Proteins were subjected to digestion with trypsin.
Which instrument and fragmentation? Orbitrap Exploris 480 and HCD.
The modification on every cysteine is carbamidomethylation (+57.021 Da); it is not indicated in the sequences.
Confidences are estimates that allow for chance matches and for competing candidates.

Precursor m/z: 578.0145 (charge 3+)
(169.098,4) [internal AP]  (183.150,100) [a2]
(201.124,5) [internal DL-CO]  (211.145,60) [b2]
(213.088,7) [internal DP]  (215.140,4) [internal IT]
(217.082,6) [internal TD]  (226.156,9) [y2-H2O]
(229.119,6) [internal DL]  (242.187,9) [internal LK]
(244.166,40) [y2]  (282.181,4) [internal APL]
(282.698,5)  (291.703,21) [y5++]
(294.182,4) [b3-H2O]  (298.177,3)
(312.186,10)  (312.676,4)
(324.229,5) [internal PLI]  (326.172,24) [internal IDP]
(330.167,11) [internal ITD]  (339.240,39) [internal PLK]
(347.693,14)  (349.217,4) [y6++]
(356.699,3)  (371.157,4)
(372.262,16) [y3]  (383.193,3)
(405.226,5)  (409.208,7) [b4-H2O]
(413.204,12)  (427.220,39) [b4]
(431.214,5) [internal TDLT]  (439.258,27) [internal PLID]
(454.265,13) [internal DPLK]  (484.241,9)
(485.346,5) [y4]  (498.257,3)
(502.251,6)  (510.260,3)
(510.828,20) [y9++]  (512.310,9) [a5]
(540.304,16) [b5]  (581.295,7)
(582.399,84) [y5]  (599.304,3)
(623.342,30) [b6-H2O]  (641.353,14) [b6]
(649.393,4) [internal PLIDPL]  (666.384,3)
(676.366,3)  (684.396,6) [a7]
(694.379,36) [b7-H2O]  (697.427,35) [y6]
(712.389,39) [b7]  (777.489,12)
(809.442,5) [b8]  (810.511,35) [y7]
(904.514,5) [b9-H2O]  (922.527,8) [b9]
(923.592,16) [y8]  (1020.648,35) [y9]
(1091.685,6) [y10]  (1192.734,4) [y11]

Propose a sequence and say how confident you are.
PITDLTAPLIDPLKPK, probability 0.99

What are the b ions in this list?
b2, b4, b5, b6, b7, b8 and b9.